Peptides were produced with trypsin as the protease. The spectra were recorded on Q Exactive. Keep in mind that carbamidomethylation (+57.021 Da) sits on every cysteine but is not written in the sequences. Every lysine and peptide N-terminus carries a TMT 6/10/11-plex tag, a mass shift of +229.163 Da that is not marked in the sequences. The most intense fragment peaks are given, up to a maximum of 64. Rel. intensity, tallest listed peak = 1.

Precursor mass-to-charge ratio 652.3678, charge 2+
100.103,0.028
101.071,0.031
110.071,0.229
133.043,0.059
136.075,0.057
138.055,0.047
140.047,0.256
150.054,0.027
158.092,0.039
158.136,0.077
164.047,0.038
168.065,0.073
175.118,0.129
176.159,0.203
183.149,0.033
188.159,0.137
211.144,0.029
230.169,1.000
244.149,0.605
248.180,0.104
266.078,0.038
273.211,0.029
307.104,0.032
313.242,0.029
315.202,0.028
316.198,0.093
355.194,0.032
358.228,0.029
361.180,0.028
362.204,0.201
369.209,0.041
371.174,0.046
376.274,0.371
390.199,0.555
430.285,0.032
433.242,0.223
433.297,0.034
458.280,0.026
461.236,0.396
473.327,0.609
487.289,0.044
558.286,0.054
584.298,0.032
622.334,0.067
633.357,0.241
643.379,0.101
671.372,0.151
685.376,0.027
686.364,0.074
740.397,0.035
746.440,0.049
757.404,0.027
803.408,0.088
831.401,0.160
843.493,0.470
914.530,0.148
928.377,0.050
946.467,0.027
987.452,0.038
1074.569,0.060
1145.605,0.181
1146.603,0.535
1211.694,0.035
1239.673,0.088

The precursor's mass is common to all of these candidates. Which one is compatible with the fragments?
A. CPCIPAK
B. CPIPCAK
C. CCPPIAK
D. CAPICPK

Answer: D
Matched b and y ions per candidate: 3 for A, 3 for B, 3 for C and 11 for D.

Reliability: 99%
Annotation:
376.274: y1
473.327: y2
633.357: y3
746.440: y4
843.493: y5
914.530: y6
390.199: b1
461.236: b2
558.286: b3
671.372: b4
831.401: b5
362.204: a1
433.242: a2
643.379: a4
803.408: a5
183.149: internal PI-CO
211.144: internal PI
371.174: internal PIC
133.043: immonium C(cam)
230.169: intact tag